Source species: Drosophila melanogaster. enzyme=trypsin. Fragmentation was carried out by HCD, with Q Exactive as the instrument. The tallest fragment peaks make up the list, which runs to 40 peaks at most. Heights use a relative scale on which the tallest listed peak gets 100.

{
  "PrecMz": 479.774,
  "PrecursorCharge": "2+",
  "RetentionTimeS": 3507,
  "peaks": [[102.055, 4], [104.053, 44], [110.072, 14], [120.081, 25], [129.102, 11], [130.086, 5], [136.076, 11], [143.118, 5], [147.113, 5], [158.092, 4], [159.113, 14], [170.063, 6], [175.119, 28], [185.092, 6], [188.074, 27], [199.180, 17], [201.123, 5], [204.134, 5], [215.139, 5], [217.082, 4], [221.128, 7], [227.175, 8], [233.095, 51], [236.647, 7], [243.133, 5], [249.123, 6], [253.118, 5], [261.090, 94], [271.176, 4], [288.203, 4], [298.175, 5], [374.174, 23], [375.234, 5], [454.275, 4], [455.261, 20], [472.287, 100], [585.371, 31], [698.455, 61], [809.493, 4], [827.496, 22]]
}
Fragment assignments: {"472.29": "y4", "261.09": "b2", "698.46": "y6", "233.10": "a2", "104.05": "imm(M)", "585.37": "y5", "175.12": "y1", "374.17": "b3", "827.50": "y7", "455.26": "y4-NH3", "199.18": "internal LL-CO", "227.18": "internal LL", "236.65": "y4²⁺", "185.09": "internal PS", "375.23": "y3", "298.18": "internal LPS", "201.12": "internal SI", "243.13": "internal EL", "215.14": "internal EL-CO", "102.06": "imm(E)", "158.09": "y1-NH3", "809.49": "y7-H2O", "271.18": "y2-NH3", "454.28": "y4-H2O", "288.20": "y2"}
Assignment: MELLPSIR
How sure: firm
Alternative assignments: none found
Mods: none | Formula: C42H75N11O12S | Share of listed intensity explained: 79% | Bond coverage: 7 of 7 | Neutral mass: 957.533 Da | Stretches of unproven order: none